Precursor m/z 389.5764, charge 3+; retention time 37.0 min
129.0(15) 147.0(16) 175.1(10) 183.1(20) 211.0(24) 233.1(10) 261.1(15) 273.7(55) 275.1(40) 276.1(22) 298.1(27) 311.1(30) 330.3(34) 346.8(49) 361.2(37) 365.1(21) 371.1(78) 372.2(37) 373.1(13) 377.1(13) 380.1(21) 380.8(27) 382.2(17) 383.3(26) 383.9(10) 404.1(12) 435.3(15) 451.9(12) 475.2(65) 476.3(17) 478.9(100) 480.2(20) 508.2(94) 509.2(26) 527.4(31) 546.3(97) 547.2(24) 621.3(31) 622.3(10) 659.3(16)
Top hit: (+26)-LASPLLAAEKK, probability 80%
Neutral mass: 1165.707 Da
Identified fragments:
y9++ 478.9
y5 546.3
b5 508.2
y4 475.2
y5++ 273.7
b7++ 346.8
y2 275.1
y6++ 330.3
b6 621.3
b6++ 311.1
b3 298.1
b5 iso1 509.2
b2 211.0
y5 iso1 547.2
a2 or y5+++ 183.1
y4 iso1 476.3
b8++ 382.2
y1 147.0
y6 659.3
y8++ 435.3
y1-H2O 129.0
y3 404.1
b6 iso1 622.3

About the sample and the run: Recorded for this sample: run type: standard; material: synthetic tryptic peptide pool. Note that the data were acquired on Orbitrap Fusion ETD with CID fragmentation. Fragment tolerance: 0.5 m/z. No biological sample was used; the peptides were synthesised.